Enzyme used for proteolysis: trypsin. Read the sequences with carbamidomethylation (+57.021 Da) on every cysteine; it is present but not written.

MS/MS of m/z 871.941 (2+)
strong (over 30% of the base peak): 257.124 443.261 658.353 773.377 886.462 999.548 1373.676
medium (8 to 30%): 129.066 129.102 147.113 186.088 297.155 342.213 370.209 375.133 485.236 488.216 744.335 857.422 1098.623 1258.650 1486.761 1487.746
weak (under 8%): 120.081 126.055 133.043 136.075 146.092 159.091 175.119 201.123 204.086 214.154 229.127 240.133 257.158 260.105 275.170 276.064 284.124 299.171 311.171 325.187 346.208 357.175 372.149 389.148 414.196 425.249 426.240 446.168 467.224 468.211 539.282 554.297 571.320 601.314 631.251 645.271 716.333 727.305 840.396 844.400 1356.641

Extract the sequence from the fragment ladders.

The precursor m/z of 871.941 at charge 2+ translates to a neutral mass of 1741.867 Da.

y ladder from the C-terminus, baseline water + proton = 19.018:
y1 147.113: +128.095 = K
y2 275.170: +128.057 = Q
y3 346.208: +71.038 = A
y4 443.261: +97.053 = P
y5 571.320: +128.059 = Q
y6 658.353: +87.033 = S
y7 773.377: +115.024 = D
y8 886.462: +113.085 = L/I
y9 999.548: +113.086 = L/I
y10 1098.623: +99.075 = V
y11 1258.650: +160.027 = C(+57.02)
y12 1373.676: +115.026 = D
y13 1486.761: +113.085 = L/I
Remaining mass between the last y ion and MH+: 256.11 = a mass that would fit Q + Q

From a start of one proton (1.007), the b ions read from the N-terminal end:
b(n) 129.066: +128.059 = a gap consistent with Q, or A + G
b(n) 257.124: +128.058 = Q
b(n) 370.209: +113.085 = L/I
b(n) 485.236: +115.027 = D
b(n) 645.271: +160.035 = C(+57.02)
b(n) 744.335: +99.064 = V
b(n) 857.422: +113.087 = L/I

Sequence with mass gaps: <gap 128.059>QLDCVLLDSQPAQK. I and L are not distinguished.

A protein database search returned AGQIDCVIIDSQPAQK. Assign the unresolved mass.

AG weighs 128.059, for the gap of 128.059.
Total: 1741.867 Da calculated, 1741.867 Da from the precursor.

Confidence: 99%
Peaks accounted for: y4 443.26, b3 257.12, y9 999.55, y8 886.46, y7 773.38, y12 1373.68, y6 658.35, b7 744.34, y11 1258.65, y10 1098.62, internal QPA 297.16, y13 1486.76, internal IDCV 488.22, b4 370.21, b8 857.42, b5 485.24, b2 129.07, y1-H2O 129.10, a4 342.21, internal GQ 186.09, y1 147.11, internal DCV 375.13, y5-NH3 554.30, b6 645.27, internal IDC 389.15, y2 275.17, b7-NH3 727.31, b5-NH3 468.21, a3 229.13, internal QID 357.18, b8-NH3 840.40, y4-H2O 425.25, internal CV 260.11, y3 346.21, b5-H2O 467.22, Imm-C(cam) 133.04, y5 571.32, y4-NH3 426.24, internal DC 276.06, y12-NH3 1356.64, internal GQID 414.20, internal GQI 299.17